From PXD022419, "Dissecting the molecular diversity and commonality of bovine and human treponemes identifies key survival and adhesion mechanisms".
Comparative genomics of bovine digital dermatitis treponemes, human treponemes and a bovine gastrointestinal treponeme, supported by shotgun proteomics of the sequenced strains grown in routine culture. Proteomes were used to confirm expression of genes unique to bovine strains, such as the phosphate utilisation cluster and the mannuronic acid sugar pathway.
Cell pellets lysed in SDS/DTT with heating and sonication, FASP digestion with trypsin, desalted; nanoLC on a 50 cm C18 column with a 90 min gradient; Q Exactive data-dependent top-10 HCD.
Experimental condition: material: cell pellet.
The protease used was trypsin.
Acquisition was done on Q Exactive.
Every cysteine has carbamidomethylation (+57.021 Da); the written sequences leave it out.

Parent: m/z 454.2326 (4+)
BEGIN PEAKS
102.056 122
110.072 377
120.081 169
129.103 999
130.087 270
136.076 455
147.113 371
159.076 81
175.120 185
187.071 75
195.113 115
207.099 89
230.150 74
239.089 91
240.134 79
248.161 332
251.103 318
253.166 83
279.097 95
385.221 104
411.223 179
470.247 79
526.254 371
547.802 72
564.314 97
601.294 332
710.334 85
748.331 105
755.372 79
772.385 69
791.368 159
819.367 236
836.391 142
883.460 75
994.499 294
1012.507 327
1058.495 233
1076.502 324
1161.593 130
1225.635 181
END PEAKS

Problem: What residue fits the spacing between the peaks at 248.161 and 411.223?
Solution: Spacing 163.062 -> tyrosine (Y), residue mass 163.063.

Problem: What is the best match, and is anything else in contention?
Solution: IRDTDM(+15.99)AKEIVDYTK
Probability correct: 99%

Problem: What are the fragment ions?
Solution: 147.113 y1, 248.161 y2, 411.223 y3, 526.254 y4, 385.221 b3, 601.294 b5, 748.331 b6, 819.367 b7, 1076.502 b9, 129.103 y1-18, 130.087 y1-17, 230.150 y2-18, 253.166 b2-17, 755.372 b7-64, 883.460 b8-64, 1012.507 b9-64, 1058.495 b9-18, 791.368 a7, 251.103 int DY-28, 279.097 int DY, 102.056 E immonium, 136.076 Y immonium

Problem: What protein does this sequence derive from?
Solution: Flagellin (flaB, A0A0B7GXE1, Treponema phagedenis), residues 244 to 258.

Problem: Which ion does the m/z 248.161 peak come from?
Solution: m/z 248.161 represents y2, namely the last 2 residues (TK), charge 1+.